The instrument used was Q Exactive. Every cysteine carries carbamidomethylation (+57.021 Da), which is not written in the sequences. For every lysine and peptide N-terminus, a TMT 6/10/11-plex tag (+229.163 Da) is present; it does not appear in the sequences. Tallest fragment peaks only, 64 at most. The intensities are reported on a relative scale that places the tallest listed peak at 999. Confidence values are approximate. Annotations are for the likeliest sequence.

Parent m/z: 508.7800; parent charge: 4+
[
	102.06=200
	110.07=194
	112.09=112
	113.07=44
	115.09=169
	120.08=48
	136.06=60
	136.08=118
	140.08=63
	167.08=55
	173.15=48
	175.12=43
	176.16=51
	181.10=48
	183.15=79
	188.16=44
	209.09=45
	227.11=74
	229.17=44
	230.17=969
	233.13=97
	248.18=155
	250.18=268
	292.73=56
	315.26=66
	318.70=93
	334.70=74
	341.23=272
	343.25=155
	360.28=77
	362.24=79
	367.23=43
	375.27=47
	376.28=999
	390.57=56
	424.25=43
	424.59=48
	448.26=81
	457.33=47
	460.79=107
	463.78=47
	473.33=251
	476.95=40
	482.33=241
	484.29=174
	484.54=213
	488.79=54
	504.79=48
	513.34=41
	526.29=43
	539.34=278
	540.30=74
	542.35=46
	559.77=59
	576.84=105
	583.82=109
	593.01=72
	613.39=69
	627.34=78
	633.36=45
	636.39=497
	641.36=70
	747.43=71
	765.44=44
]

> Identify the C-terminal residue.
K, that is, lysine.

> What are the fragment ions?
376.28 y1 +K, 539.34 y2 +Y, 636.39 y3 +P, 318.70 y3(2+), 765.44 y4 +E, 504.79 y6(2+) +SR, 540.30 y7(2+) +A, 583.82 y8(2+) +S, 627.34 y9(2+) +S, 343.25 b1 +I, 250.18 b2(2+) +R, 747.43 y4-18, 482.33 b2-17, 341.23 b4-98(2+), 463.78 b7-98(2+), 315.26 a1, 484.29 p-98(4+), 102.06 imm E, 112.09 imm R-17, 136.08 imm Y, 230.17 tag ion, 484.54 p-98(4+) isotope

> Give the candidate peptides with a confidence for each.
IRLS[Phospho]SSASREPYK (highly likely, 95%)